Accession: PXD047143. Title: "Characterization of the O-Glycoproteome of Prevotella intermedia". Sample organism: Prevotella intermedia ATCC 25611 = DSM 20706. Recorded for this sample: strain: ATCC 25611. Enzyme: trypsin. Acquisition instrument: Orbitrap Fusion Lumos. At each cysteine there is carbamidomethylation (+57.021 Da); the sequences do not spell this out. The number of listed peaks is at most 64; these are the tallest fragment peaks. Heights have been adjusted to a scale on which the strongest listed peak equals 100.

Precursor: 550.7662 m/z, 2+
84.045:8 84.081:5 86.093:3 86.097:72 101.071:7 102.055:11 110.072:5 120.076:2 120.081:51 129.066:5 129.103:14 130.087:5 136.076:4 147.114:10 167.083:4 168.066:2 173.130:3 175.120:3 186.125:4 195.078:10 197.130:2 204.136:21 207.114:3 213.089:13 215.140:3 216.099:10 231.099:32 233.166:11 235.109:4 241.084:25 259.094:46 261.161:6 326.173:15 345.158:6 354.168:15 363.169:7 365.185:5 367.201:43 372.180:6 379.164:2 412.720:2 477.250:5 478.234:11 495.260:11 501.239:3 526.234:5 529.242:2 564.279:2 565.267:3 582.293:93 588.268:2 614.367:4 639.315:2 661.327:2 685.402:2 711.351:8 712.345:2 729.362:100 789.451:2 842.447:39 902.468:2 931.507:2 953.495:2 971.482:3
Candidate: EEIFSQYGK (99%)
Modified residues: none | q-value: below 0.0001 | Source protein: Small ribosomal subunit protein uS15 (rpsO, A0A0T7ANA3) | Position in protein: 9-17 | Taxon: Prevotella intermedia | Observed mass: 1099.518 Da | Residues the ladder does not order: none
Peak annotations:
147.114: y1
204.136: y2
367.201: y3
495.260: y4
582.293: y5
729.362: y6
365.185: y6^2
842.447: y7
971.482: y8
259.094: b2
372.180: b3
129.103: y1-H2O
130.087: y1-NH3
186.125: y2-H2O
477.250: y4-H2O
478.234: y4-NH3
564.279: y5-H2O
565.267: y5-NH3
711.351: y6-H2O
412.720: y7-H2O^2
241.084: b2-H2O
354.168: b3-H2O
501.239: b4-H2O
588.268: b5-H2O
102.055: a1
231.099: a2
207.114: int. FS-CO
216.099: int. SQ
233.166: int. IF-CO
235.109: int. FS
261.161: int. IF
345.158: int. FSQ-H2O
363.169: int. FSQ
379.164: int. SQY
526.234: int. FSQY
84.045: Imm-E-H2O
84.081: Imm-K-NH3
86.097: Imm-L/I
101.071: Imm-Q
120.081: Imm-F
136.076: Imm-Y